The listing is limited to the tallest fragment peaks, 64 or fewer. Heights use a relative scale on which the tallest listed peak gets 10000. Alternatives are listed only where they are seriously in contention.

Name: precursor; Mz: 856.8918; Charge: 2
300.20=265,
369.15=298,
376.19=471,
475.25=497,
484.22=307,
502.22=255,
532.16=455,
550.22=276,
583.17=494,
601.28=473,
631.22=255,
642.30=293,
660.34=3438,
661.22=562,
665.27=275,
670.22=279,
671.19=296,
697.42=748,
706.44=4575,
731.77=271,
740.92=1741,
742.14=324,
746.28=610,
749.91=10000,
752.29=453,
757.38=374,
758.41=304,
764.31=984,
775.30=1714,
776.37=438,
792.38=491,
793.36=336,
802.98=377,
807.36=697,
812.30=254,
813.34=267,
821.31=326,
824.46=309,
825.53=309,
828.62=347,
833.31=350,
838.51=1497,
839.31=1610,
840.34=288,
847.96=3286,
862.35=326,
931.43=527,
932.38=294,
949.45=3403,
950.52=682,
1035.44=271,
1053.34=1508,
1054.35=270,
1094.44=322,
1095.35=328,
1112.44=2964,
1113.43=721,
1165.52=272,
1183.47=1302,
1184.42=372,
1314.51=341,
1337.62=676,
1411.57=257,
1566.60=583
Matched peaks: {"y3": 376.19, "y4": 475.25, "y6": 660.34, "y7": 775.30, "y8": 862.35, "y9": 949.45, "y10": 1112.44, "y11": 1183.47, "y12": 1314.51, "y13": 1411.57, "y13^2+": 706.44, "y14^2+": 749.91, "y15^2+": 807.36, "b6": 601.28, "b7": 764.31, "b10": 1053.34, "b13": 1337.62, "b15": 1566.60, "y6-H2O": 642.30, "y7-H2O": 757.38, "y9-H2O": 931.43, "y10-H2O": 1094.44, "y10-NH3": 1095.35, "y11-H2O": 1165.52, "y14-H2O^2+": 740.92, "b6-H2O": 583.17, "b7-H2O": 746.28, "b8-H2O": 833.31, "b10-H2O": 1035.44, "a5": 502.22, "prec-H2O^2+": 847.96, "y6 isotope": 661.22, "y7 isotope": 776.37, "y9 isotope": 950.52, "b10 isotope": 1054.35, "y10 isotope": 1113.43, "y11 isotope": 1184.42}
Candidate peptides: {"VDSPMAYSSN[Deamidated]GKVNDK": "confident, 99%"}
Modifications: deamidation on N10; Formula: C71H113N19O28S; Calculated monoisotopic mass: 1711.7723 Da; Error: -1.9 ppm; Share of listed intensity explained: 80%; Backbone bonds with an ion: 13 of 15; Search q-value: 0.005; Precursor neutral mass: 1711.769 Da

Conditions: Experimental condition: run type: standard; material: synthetic tryptic peptide pool. Spectra were acquired by CID fragmentation; the instrument was Orbitrap Fusion ETD. The fragment scans are low resolution (about ±0.5 m/z). The peptides are synthetic standards.